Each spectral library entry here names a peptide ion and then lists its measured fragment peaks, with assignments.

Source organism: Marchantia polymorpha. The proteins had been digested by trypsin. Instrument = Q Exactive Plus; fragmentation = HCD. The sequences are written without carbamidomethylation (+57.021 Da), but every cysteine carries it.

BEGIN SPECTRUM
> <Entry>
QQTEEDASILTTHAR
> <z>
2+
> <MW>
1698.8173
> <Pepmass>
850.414
# m/z,Intensity,annotation
101.14,0.06,
101.60,0.06,
118.66,0.08,
129.10,0.09,
141.22,0.08,
141.34,0.06,
146.09,0.07,
147.11,0.07,
175.12,0.16,y1
211.00,0.06,
239.11,0.13,b2-H2O
240.10,0.11,b2-NH3
252.11,0.08,
257.12,0.12,b2
266.45,0.06,
267.08,0.06,
323.14,0.08,
341.14,0.12,b3-NH3
359.19,0.07,
365.19,0.08,
383.21,0.11,y3
384.22,0.08,
452.18,0.14,
474.27,0.08,
484.26,0.15,y4
495.86,0.08,
585.31,0.22,y5
682.94,0.10,
698.39,0.19,y6
811.48,0.11,y7
832.40,0.13,
832.89,0.28,
841.41,1.00,p-H2O(2+)
842.39,0.16,
872.32,0.08,b8-NH3
898.50,0.24,y8
969.54,0.29,y9
1066.26,0.09,
1068.84,0.09,
1084.57,0.23,y10
1116.62,0.08,
1213.60,0.22,y11
1237.53,0.10,
1342.64,0.10,y12
1443.72,0.31,y13
1565.04,0.08,
END SPECTRUM
Probability: 99%

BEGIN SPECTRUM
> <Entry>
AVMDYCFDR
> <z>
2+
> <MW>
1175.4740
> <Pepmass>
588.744
# m/z,Intensity,annotation
101.07,0.06,
102.06,0.07,
104.05,0.30,imm M
111.82,0.03,
120.08,0.41,imm F
129.07,0.03,
129.10,0.15,
130.09,0.07,
136.08,0.23,imm Y
143.12,1.00,a2
147.11,0.11,
155.12,0.03,
157.13,0.18,
158.09,0.03,y1-NH3
159.09,0.06,
169.10,0.04,
171.11,0.44,b2
173.09,0.04,
175.12,0.37,y1
177.10,0.05,
183.15,0.04,
185.13,0.05,
187.14,0.03,
197.13,0.03,
200.14,0.04,
201.07,0.04,
201.12,0.05,
203.12,0.06,
215.14,0.04,
219.08,0.06,MD-CO internal
226.12,0.03,
228.13,0.04,
229.12,0.03,
240.13,0.07,
244.09,0.04,
244.16,0.04,
247.07,0.12,MD internal
249.12,0.04,
277.12,0.04,
286.14,0.04,
290.15,0.05,y2
385.25,0.05,
410.14,0.03,MDY internal
417.18,0.03,b4
437.21,0.07,y3
549.27,0.04,
579.31,0.05,
597.24,0.19,y4
672.39,0.03,
728.41,0.12,
729.41,0.19,
760.31,0.47,y5
773.39,0.06,
776.42,0.07,
789.89,0.04,
816.42,0.09,
857.45,0.07,
858.45,0.12,
875.33,0.53,y6
888.43,0.06,
918.49,0.05,
944.52,0.04,
1006.37,0.73,y7
1062.52,0.08,
END SPECTRUM
Probability: 99%

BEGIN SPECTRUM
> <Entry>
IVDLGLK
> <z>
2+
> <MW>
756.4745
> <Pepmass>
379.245
# m/z,Intensity,annotation
120.08,0.07,
129.10,0.18,y1-H2O
130.07,0.07,
130.09,0.13,y1-NH3
139.05,0.06,
141.52,0.05,
143.12,0.61,
147.11,0.22,y1
157.13,0.10,
175.12,0.17,
185.16,0.92,a2
201.12,0.06,DL-CO internal
210.61,0.06,
213.16,0.17,b2
214.15,0.12,
229.12,0.10,DL internal
260.19,0.10,y2
266.96,0.08,
271.66,0.06,
286.14,0.40,DLG internal
317.22,0.23,y3
385.21,0.07,
401.29,0.14,
430.30,0.26,y4
474.11,0.08,
475.13,0.07,
488.10,0.07,
516.31,0.21,
545.33,1.00,y5
587.35,0.37,
644.40,0.86,y6
661.92,0.07,
683.51,0.06,
END SPECTRUM
Probability: 99%

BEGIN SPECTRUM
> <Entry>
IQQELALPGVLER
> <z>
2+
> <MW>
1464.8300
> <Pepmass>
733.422
# m/z,Intensity,annotation
101.07,0.12,imm Q
117.10,0.04,
120.08,0.09,
129.10,0.08,
130.07,0.07,
130.09,0.04,
131.12,0.20,
136.08,0.06,
147.11,0.08,
175.12,0.14,y1
200.14,0.05,
214.15,0.04,a2
225.12,0.15,b2-NH3
228.13,0.20,
240.10,0.07,QE-H2O internal
242.15,0.48,b2
257.12,0.08,QQ internal
258.11,0.12,QE internal
272.17,0.05,
353.18,0.05,b3-NH3
354.17,0.06,
369.14,0.09,
369.22,0.04,
370.21,0.10,b3
371.19,0.08,QEL internal
386.17,0.04,QQE internal
417.25,0.08,y3
418.09,0.11,
425.20,0.10,
442.23,0.05,QELA internal
446.08,0.09,
482.23,0.09,b4-NH3
499.25,0.12,b4
550.28,0.11,
553.27,0.06,
570.28,0.06,
573.33,0.05,y5
603.84,0.17,y11-H2O(2+)
604.35,0.05,
612.33,0.05,b5
653.35,0.04,y6-NH3
667.89,0.08,
668.37,0.04,y12-NH3(2+)
670.39,1.00,y6
683.37,0.09,b6
777.44,0.05,
783.47,0.40,y7
821.49,0.07,
822.49,0.13,
854.51,0.56,y8
879.41,0.05,
967.60,0.39,y9
995.51,0.04,
1019.57,0.05,
1021.57,0.04,
1023.59,0.04,
1096.64,0.32,y10
1124.66,0.07,
1206.68,0.04,y11-H2O
1207.68,0.10,y11-NH3
1224.70,0.50,y11
1236.72,0.05,
1237.74,0.11,
1335.73,0.06,y12-NH3
END SPECTRUM
Probability: 99%